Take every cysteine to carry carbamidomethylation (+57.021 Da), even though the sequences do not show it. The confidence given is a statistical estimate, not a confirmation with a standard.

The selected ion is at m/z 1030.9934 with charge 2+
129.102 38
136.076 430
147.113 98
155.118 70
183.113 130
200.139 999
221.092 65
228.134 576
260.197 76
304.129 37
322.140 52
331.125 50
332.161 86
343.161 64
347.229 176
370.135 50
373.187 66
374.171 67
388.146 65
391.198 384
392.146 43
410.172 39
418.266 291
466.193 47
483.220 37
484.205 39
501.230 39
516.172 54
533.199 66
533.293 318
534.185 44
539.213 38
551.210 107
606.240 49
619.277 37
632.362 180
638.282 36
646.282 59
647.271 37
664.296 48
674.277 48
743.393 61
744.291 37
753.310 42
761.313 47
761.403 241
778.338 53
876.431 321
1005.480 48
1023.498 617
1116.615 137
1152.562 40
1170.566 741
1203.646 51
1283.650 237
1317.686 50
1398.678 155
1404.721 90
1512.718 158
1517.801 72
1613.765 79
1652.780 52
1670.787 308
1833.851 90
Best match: NLYGTNDLFFDEVDASIK
How sure: 0.99
Elemental formula: C93H137N21O32
Theoretical neutral mass: 2059.9739 Da
Explained intensity: 83%
Backbone bonds with an ion: 16 of 17
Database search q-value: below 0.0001
Neutral mass: 2059.972 Da
Residues whose order the peaks leave open: N1-L2
Annotated peaks: {"y(1)-H2O": 129.102, "imm(Y)": 136.076, "y(1)": 147.113, "a(2)": 200.139, "int YG": 221.092, "b(2)": 228.134, "y(2)": 260.197, "int YGT-H2O": 304.129, "int YGT": 322.140, "int TND": 331.125, "int NDL": 343.161, "y(3)": 347.229, "b(3)-H2O": 373.187, "b(3)-NH3": 374.171, "int GTND": 388.146, "b(3)": 391.198, "int FDE": 392.146, "int FFD": 410.172, "y(4)": 418.266, "y(5)": 533.293, "int FFDE": 539.213, "y(6)": 632.362, "b(6)-NH3": 646.282, "y(7)-H2O": 743.393, "b(7)-NH3": 761.313, "y(7)": 761.403, "b(7)": 778.338, "y(8)": 876.431, "y(9)-H2O": 1005.480, "y(9)": 1023.498, "y(10)-H2O": 1152.562, "y(10)": 1170.566, "y(11)": 1283.650, "y(12)": 1398.678, "y(13)": 1512.718, "y(14)": 1613.765, "y(15)-H2O": 1652.780, "y(15)": 1670.787, "y(16)": 1833.851}

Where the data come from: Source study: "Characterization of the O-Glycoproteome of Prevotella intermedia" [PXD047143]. The sample under study is from Prevotella intermedia ATCC 25611 = DSM 20706. Recorded for this sample: strain: ATCC 25611. Cleavage enzyme: trypsin. MS instrument: Orbitrap Fusion Lumos.